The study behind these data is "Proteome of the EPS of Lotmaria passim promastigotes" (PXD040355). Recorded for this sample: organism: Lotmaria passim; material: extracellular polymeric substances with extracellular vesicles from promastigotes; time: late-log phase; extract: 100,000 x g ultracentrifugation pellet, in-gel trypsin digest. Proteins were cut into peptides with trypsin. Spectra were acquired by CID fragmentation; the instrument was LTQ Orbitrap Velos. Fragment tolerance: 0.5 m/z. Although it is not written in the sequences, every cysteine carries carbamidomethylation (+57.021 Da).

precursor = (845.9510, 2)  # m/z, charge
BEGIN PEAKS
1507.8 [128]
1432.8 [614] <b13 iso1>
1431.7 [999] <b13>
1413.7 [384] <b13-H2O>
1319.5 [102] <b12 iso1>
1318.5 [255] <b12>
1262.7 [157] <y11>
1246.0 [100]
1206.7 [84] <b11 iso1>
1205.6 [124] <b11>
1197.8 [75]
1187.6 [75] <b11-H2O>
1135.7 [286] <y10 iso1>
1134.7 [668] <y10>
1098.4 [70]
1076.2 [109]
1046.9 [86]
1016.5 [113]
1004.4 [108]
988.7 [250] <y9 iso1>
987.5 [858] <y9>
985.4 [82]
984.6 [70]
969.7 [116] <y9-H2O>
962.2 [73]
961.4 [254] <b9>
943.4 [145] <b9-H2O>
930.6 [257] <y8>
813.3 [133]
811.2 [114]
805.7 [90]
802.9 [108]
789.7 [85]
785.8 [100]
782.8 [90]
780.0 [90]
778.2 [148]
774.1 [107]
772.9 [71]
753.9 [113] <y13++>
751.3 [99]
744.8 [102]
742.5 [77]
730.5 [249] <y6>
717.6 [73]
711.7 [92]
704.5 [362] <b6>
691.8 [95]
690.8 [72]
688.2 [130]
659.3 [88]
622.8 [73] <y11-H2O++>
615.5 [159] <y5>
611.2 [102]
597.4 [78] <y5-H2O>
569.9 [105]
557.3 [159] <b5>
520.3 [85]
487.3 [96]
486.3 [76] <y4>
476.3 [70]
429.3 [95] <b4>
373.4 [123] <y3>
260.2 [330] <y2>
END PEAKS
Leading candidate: AIDEQFGSLDELIKL (high, 99%)
Mods: none; Molecular formula: C76H123N17O26; Calculated mass: 1689.8825 Da; Intensity explained: 68%; Order not shown by the fragments: A1-I2, D3-E4, S8-L9, K14-L15